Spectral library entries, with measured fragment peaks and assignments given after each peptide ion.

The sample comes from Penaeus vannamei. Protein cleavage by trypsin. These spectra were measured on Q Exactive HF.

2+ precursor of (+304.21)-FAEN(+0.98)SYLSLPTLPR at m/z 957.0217
```text
Mz 110.07 Int 0.348
Mz 136.08 Int 0.215 imm Y
Mz 139.09 Int 0.105
Mz 141.09 Int 0.149
Mz 143.10 Int 0.247
Mz 143.11 Int 0.126
Mz 145.10 Int 0.473
Mz 145.11 Int 0.133
Mz 147.11 Int 0.145
Mz 149.12 Int 0.085
Mz 157.10 Int 0.256
Mz 158.08 Int 0.098
Mz 159.09 Int 0.101
Mz 161.11 Int 0.091
Mz 163.11 Int 0.261
Mz 175.12 Int 0.339 y1
Mz 201.18 Int 0.752
Mz 203.18 Int 0.194
Mz 205.19 Int 0.164
Mz 219.19 Int 0.413
Mz 221.19 Int 0.145
Mz 223.20 Int 0.118
Mz 253.08 Int 0.635
Mz 255.09 Int 0.109
Mz 255.14 Int 0.249 y2-NH3
Mz 262.15 Int 0.093
Mz 272.17 Int 0.344 y2
Mz 303.18 Int 0.090
Mz 304.22 Int 0.105
Mz 305.21 Int 0.266
Mz 323.22 Int 0.173
Mz 343.21 Int 0.096
Mz 357.18 Int 0.134
Mz 418.29 Int 0.163
Mz 424.28 Int 0.262 a1
Mz 451.32 Int 0.217
Mz 452.28 Int 0.721 b1
Mz 490.27 Int 0.105
Mz 523.32 Int 0.281 b2
Mz 546.81 Int 0.165
Mz 583.36 Int 0.388 y5
Mz 603.35 Int 0.146
Mz 638.87 Int 0.100
Mz 652.36 Int 0.271 b3
Mz 670.37 Int 0.100
Mz 767.38 Int 0.474 b4
Mz 783.47 Int 0.152 y7
Mz 791.45 Int 0.095
Mz 865.43 Int 0.150
Mz 896.56 Int 0.086 y8
Mz 906.45 Int 0.100
Mz 906.97 Int 0.084
Mz 948.01 Int 0.105 prec-H2O(2+)
Mz 1146.65 Int 1.000 y10
Mz 1199.59 Int 0.108 b8-H2O
Mz 1215.67 Int 0.086
Mz 1261.68 Int 0.341 y11
Mz 1312.67 Int 0.082 b9-H2O
Mz 1390.71 Int 0.143 y12
Mz 1461.76 Int 0.278 y13
Mz 1608.82 Int 0.527
Mz 1694.86 Int 0.102
Mz 1752.92 Int 0.081
Mz 1770.95 Int 0.098
```
Match confidence: 0.99

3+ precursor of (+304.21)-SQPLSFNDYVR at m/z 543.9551
```text
Mz 101.07 Int 0.144 imm Q
Mz 102.06 Int 0.145
Mz 110.07 Int 0.353
Mz 136.08 Int 0.096 imm Y
Mz 141.09 Int 0.126
Mz 143.10 Int 0.109
Mz 145.10 Int 0.163
Mz 147.11 Int 0.107
Mz 153.11 Int 0.417
Mz 156.10 Int 0.418
Mz 158.08 Int 0.105
Mz 158.09 Int 0.085 y1-NH3
Mz 159.09 Int 0.077
Mz 159.10 Int 0.076
Mz 160.09 Int 0.167
Mz 163.10 Int 0.074
Mz 163.11 Int 0.120
Mz 175.12 Int 0.499 y1
Mz 183.15 Int 0.282
Mz 201.18 Int 0.197
Mz 203.18 Int 0.120
Mz 207.08 Int 0.083
Mz 207.11 Int 0.101
Mz 211.14 Int 0.086
Mz 219.19 Int 0.136
Mz 221.19 Int 0.140
Mz 251.65 Int 0.157
Mz 253.08 Int 0.114
Mz 271.17 Int 0.065
Mz 272.17 Int 0.181
Mz 274.19 Int 0.231 y2
Mz 298.17 Int 0.067
Mz 305.21 Int 0.169
Mz 323.22 Int 0.274
Mz 366.17 Int 0.065
Mz 374.23 Int 0.378
Mz 391.26 Int 0.070
Mz 392.24 Int 0.229 b1
Mz 404.28 Int 0.074
Mz 409.27 Int 0.071
Mz 418.29 Int 0.141
Mz 437.25 Int 0.253 y3
Mz 440.26 Int 0.096
Mz 451.32 Int 0.133
Mz 492.30 Int 0.066
Mz 502.30 Int 0.302 b2-H2O
Mz 503.28 Int 0.072
Mz 519.30 Int 0.089
Mz 520.30 Int 1.000 b2
Mz 533.32 Int 0.171
Mz 552.28 Int 0.080 y4
Mz 662.36 Int 0.178
Mz 666.32 Int 0.158 y5
Mz 667.32 Int 0.067
Mz 784.40 Int 0.296
Mz 813.39 Int 0.126 y6
Mz 815.41 Int 0.114
Mz 870.41 Int 0.077
Mz 900.42 Int 0.640 y7
Mz 944.50 Int 0.096
Mz 946.50 Int 0.213
Mz 1003.60 Int 0.100
Mz 1013.50 Int 0.088 y8
Mz 1110.56 Int 0.104 y9
```
Match confidence: 0.99

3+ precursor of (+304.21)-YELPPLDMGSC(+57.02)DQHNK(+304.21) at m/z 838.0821
```text
Mz 110.07 Int 0.270 imm H
Mz 136.08 Int 0.152 imm Y
Mz 139.09 Int 0.135
Mz 141.09 Int 0.529
Mz 145.10 Int 0.082
Mz 147.11 Int 0.554
Mz 149.12 Int 0.134
Mz 157.10 Int 0.089
Mz 159.10 Int 0.194
Mz 175.12 Int 0.093
Mz 183.15 Int 0.069
Mz 201.18 Int 0.128
Mz 203.18 Int 0.814
Mz 205.19 Int 0.241
Mz 219.19 Int 0.114
Mz 221.19 Int 0.664
Mz 223.20 Int 0.170
Mz 253.08 Int 0.078
Mz 293.11 Int 0.077
Mz 305.21 Int 0.296
Mz 308.20 Int 0.065
Mz 323.22 Int 0.136
Mz 351.71 Int 0.162 y3(2+)
Mz 376.24 Int 0.219
Mz 406.73 Int 0.081
Mz 407.23 Int 0.123 y4-NH3(2+)
Mz 418.29 Int 0.192
Mz 423.22 Int 0.313 int(PPLD)
Mz 440.28 Int 0.107 a1
Mz 451.31 Int 0.512 y1
Mz 468.27 Int 0.313 b1
Mz 505.29 Int 0.205
Mz 554.82 Int 0.073
Mz 565.36 Int 0.330 y2
Mz 569.32 Int 0.092 a2
Mz 597.31 Int 0.775 b2
Mz 610.34 Int 0.066
Mz 625.29 Int 0.083 y8(2+)
Mz 639.88 Int 0.071
Mz 682.41 Int 0.166 a3
Mz 690.81 Int 0.120 y9(2+)
Mz 691.34 Int 0.108
Mz 702.42 Int 0.182 y3
Mz 710.40 Int 1.000 b3
Mz 713.44 Int 0.124
Mz 807.45 Int 0.097 b4
Mz 813.45 Int 0.071 y4-NH3
Mz 816.47 Int 0.077
Mz 829.46 Int 0.097
Mz 830.48 Int 0.091 y4
Mz 832.41 Int 0.085 prec-NH3(3+)
Mz 853.39 Int 0.103 y12(2+)
Mz 892.92 Int 0.089 y13-H2O(2+)
Mz 901.92 Int 0.549 y13(2+)
Mz 962.48 Int 0.132
Mz 973.37 Int 0.106
Mz 1047.05 Int 0.094
Mz 1104.51 Int 0.072
Mz 1105.52 Int 0.090 y6
Mz 1132.61 Int 0.171 b7
Mz 1224.61 Int 0.089
Mz 1249.59 Int 0.063 y8
Mz 1370.73 Int 0.190
Mz 1705.81 Int 0.068
```
Match confidence: 0.99

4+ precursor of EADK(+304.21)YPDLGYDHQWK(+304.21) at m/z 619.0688
```text
Mz 102.06 Int 0.076 a1
Mz 110.07 Int 0.153 imm H
Mz 133.06 Int 0.081
Mz 136.08 Int 1.000 imm Y
Mz 139.09 Int 0.051
Mz 141.09 Int 0.349
Mz 143.10 Int 0.058
Mz 145.10 Int 0.084
Mz 147.11 Int 0.300
Mz 149.12 Int 0.055
Mz 153.11 Int 0.066
Mz 155.08 Int 0.091
Mz 159.09 Int 0.047 imm W
Mz 159.10 Int 0.081
Mz 173.09 Int 0.088 a2
Mz 175.12 Int 0.115
Mz 183.08 Int 0.098 b2-H2O
Mz 185.09 Int 0.073 int(PD-CO)
Mz 201.09 Int 0.046 b2
Mz 201.18 Int 0.129
Mz 203.18 Int 0.353
Mz 205.19 Int 0.071
Mz 213.09 Int 0.262 int(PD)
Mz 219.19 Int 0.138
Mz 221.19 Int 0.360
Mz 223.20 Int 0.066
Mz 290.15 Int 0.051
Mz 298.10 Int 0.142 b3-H2O
Mz 305.21 Int 0.454
Mz 315.13 Int 0.135
Mz 323.22 Int 0.053
Mz 326.17 Int 0.053 int(PDL)
Mz 376.25 Int 0.051
Mz 388.28 Int 0.182
Mz 434.24 Int 0.044
Mz 442.24 Int 0.108
Mz 451.31 Int 0.435 y1
Mz 451.76 Int 0.096 y4(2+)
Mz 505.29 Int 0.091
Mz 516.24 Int 0.049
Mz 518.26 Int 0.055
Mz 521.60 Int 0.055 y10(3+)
Mz 531.30 Int 0.050
Mz 548.33 Int 0.088 int(DK(+304.21))
Mz 601.24 Int 0.044
Mz 637.39 Int 0.282 y2
Mz 647.36 Int 0.048
Mz 661.28 Int 0.072 int(PDLGYD)
Mz 675.86 Int 0.221 y8(2+)
Mz 730.40 Int 0.243 b4-H2O
Mz 733.37 Int 0.136 y9(2+)
Mz 748.41 Int 0.236 b4
Mz 765.45 Int 0.077 y3
Mz 773.39 Int 0.044 y10-NH3(2+)
Mz 781.90 Int 0.399 y10(2+)
Mz 798.34 Int 0.066
Mz 810.41 Int 0.068
Mz 863.43 Int 0.052 y11(2+)
Mz 902.51 Int 0.092 y4
Mz 911.48 Int 0.066 b5
Mz 926.40 Int 0.056
Mz 934.46 Int 0.112
Mz 1017.53 Int 0.048 y5
Mz 1258.58 Int 0.057
```
Match confidence: 0.99

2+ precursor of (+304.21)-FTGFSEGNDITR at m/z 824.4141
```text
Mz 110.07 Int 0.213
Mz 136.08 Int 0.101
Mz 139.09 Int 0.116
Mz 141.09 Int 0.287
Mz 143.10 Int 0.160
Mz 143.11 Int 0.094
Mz 145.10 Int 0.295
Mz 145.11 Int 0.074
Mz 147.11 Int 0.242
Mz 149.12 Int 0.115
Mz 157.10 Int 0.111
Mz 159.10 Int 0.103
Mz 161.11 Int 0.066
Mz 163.11 Int 0.146
Mz 175.12 Int 0.362 y1
Mz 185.09 Int 0.134
Mz 186.12 Int 0.088
Mz 201.18 Int 0.461
Mz 203.18 Int 0.214
Mz 205.19 Int 0.087
Mz 217.12 Int 0.132
Mz 219.19 Int 0.332
Mz 221.19 Int 0.166
Mz 223.20 Int 0.072
Mz 242.11 Int 0.067
Mz 253.08 Int 0.138
Mz 284.16 Int 0.066
Mz 302.17 Int 0.157
Mz 304.23 Int 0.107
Mz 305.21 Int 0.315
Mz 323.22 Int 0.090
Mz 376.24 Int 0.099
Mz 387.15 Int 0.078
Mz 389.25 Int 0.233 y3
Mz 390.30 Int 0.095
Mz 404.28 Int 0.081
Mz 418.29 Int 1.000
Mz 419.25 Int 0.111
Mz 424.28 Int 0.098 a1
Mz 451.32 Int 0.108
Mz 452.28 Int 0.245 b1
Mz 486.77 Int 0.063
Mz 535.31 Int 0.058
Mz 536.30 Int 0.058
Mz 547.31 Int 0.223
Mz 660.40 Int 0.171
Mz 675.34 Int 0.126 y6
Mz 753.37 Int 0.107
Mz 804.43 Int 0.154
Mz 808.45 Int 0.109
Mz 815.41 Int 0.065 prec-H2O(2+)
Mz 891.42 Int 0.072 y8
Mz 903.51 Int 0.094
Mz 972.53 Int 0.101
Mz 990.54 Int 0.098
Mz 1095.51 Int 0.122 y10
Mz 1096.53 Int 0.065
Mz 1196.56 Int 0.218 y11
Mz 1232.48 Int 0.166
Mz 1259.58 Int 0.056 b9
Mz 1343.63 Int 0.390
Mz 1429.64 Int 0.075
Mz 1430.66 Int 0.059
Mz 1505.74 Int 0.113
```
Match confidence: 0.99